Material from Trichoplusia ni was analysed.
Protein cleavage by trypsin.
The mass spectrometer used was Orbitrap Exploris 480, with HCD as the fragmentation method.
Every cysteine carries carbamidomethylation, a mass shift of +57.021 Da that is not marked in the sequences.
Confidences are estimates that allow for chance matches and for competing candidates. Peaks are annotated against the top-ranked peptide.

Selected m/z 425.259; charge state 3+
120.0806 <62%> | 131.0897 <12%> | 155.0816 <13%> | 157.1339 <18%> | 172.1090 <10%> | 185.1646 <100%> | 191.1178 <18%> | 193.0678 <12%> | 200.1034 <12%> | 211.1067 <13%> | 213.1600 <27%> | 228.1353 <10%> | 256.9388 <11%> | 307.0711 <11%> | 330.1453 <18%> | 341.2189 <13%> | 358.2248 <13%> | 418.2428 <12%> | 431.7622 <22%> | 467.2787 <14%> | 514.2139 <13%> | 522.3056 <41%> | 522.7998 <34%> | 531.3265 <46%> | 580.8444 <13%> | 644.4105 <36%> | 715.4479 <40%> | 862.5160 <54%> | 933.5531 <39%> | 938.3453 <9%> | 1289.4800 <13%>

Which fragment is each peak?
120.0806 Imm-F; 172.1090 internal QA-CO; 185.1646 a2; 200.1034 internal QA; 213.1600 b2; 228.1353 internal VQ; 341.2189 b3; 358.2248 y6++; 418.2428 y3; 431.7622 y7++; 467.2787 y8++; 522.3056 y9-H2O++; 522.7998 y9-NH3++; 531.3265 y4; 580.8444 y10++; 644.4105 y5; 715.4479 y6; 862.5160 y7; 933.5531 y8

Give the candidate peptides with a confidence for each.
LVQAFAILRDK (confident, 99%)

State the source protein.
von Willebrand factor A domain-containing protein 8 (LOC113501696, A0A7E5WDE9), residues 937 to 947.